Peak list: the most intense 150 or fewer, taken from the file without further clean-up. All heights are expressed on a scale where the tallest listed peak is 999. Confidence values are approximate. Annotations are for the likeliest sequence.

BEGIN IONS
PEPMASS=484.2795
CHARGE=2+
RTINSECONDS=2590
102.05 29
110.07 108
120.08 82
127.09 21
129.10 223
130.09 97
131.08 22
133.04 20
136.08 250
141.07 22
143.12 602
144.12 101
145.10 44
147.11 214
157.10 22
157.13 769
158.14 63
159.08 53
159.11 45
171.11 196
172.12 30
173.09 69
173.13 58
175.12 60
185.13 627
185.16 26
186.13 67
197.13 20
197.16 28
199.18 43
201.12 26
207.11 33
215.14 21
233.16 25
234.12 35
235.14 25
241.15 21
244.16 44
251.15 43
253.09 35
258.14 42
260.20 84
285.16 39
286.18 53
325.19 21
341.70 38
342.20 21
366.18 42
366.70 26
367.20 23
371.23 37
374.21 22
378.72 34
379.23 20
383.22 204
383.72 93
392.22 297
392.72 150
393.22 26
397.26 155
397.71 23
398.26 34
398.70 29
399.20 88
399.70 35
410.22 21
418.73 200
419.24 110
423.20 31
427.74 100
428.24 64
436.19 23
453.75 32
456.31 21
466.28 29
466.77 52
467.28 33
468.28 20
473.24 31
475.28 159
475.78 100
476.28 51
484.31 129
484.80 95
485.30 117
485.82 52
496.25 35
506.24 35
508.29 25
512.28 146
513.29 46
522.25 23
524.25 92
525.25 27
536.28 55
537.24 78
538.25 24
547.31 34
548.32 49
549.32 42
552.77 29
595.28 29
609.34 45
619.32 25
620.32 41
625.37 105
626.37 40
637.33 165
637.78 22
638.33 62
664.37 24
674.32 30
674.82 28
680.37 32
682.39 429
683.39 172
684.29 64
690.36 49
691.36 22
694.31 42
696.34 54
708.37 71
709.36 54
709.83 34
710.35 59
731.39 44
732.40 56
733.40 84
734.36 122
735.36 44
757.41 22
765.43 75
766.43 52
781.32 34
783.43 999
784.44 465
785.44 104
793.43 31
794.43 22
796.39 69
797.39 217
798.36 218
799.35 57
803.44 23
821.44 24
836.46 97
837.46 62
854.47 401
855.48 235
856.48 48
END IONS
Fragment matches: 783.43 (y7) | 157.13 (a2) | 185.13 (b2) | 143.12 (int. GI-CO) | 784.44 (y7 13C) | 682.39 (y6) | 854.47 (y8) | 392.22 (y7++) | 855.48 (y8 13C) | 129.10 (y1-H2O) | 147.11 (y1) | 383.22 (y7-H2O++) | 418.73 (y8-H2O++) | 171.11 (int. GI) | 683.39 (y6 13C) | 475.28 (precursor-H2O++) | 397.26 (y3) | 392.72 (y7++ 13C) | 512.28 (y4) | 419.24 (y8-H2O++ 13C) | 110.07 (immonium H) | 625.37 (y5) | 785.44 (y7 13C2) | 144.12 (int. GI-CO 13C) | 427.74 (y8++) | 475.78 (precursor-H2O++ 13C) | 836.46 (y8-H2O) | 130.09 (y1-NH3) | 383.72 (y7-H2O++ 13C) | 260.20 (y2) | 765.43 (y7-H2O) | 708.37 (b7) | 173.09 (int. AT) | 186.13 (b2 13C) | 428.24 (y8++ 13C) | 158.14 (a2 13C) | 837.46 (y8-H2O 13C) | 286.18 (b3) | 159.08 (int. TG) | 766.43 (y7-H2O 13C) | 476.28 (precursor-H2O++ 13C2) | 690.36 (b7-H2O) | 856.48 (y8 13C2) | 513.29 (y4 13C) | 145.10 (int. AT-CO) | 251.15 (int. HL) | 366.18 (int. IDH) | 626.37 (y5 13C) | 341.70 (y6++) | 253.09 (int. DH) | 398.26 (y3 13C) | 680.37 (a7) | 423.20 (int. GIDH) | 172.12 (int. GI 13C) | 393.22 (y7++ 13C2) | 821.44 (b8) | 664.37 (y6-H2O) | 803.44 (b8-H2O) | 691.36 (b7-H2O 13C) | 131.08 (int. TG-CO) | 141.07 (int. TG-H2O) | 342.20 (y6++ 13C) | 325.19 (b4-H2O)
Rank 1: LATGIDHLK (confident)
PTMs: none | Precursor mass error: -5.6 ppm | Bond coverage: 8 of 8

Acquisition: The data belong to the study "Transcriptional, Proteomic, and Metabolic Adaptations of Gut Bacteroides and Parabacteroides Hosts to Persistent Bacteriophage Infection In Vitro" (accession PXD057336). Digest: trypsin. Instrument = Orbitrap Exploris 480; fragmentation = HCD.